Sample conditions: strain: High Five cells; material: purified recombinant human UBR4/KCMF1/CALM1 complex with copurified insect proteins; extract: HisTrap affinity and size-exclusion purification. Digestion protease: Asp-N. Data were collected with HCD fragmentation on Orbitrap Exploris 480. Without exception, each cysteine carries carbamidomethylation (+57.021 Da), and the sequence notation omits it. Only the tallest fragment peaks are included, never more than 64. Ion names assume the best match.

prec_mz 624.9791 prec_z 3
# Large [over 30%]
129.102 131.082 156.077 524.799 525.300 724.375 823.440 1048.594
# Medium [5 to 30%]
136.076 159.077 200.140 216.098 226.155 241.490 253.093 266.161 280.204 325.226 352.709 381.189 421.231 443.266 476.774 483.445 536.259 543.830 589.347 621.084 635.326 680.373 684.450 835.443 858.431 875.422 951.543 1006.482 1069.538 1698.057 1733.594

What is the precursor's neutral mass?
Take the m/z, subtract 1.00728, multiply what remains by 3, and you get 1871.915 Da.

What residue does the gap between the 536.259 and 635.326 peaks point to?
Delta = 99.067; match: valine (V) (residue mass 99.068).

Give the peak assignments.
131.082 (a2) | 136.076 (imm(Y)) | 156.077 (y1) | 159.077 (b2) | 266.161 (y2-H2O) | 381.189 (int DHK) | 421.231 (y3) | 536.259 (y4) | 635.326 (y5) | 835.443 (y7) | 875.422 (b9) | 1069.538 (y9)

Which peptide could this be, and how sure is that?
SANTNTSKAYTVVDHKH [very high]

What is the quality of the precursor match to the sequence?
The error is +1.5 ppm relative to the theoretical m/z of 624.9781.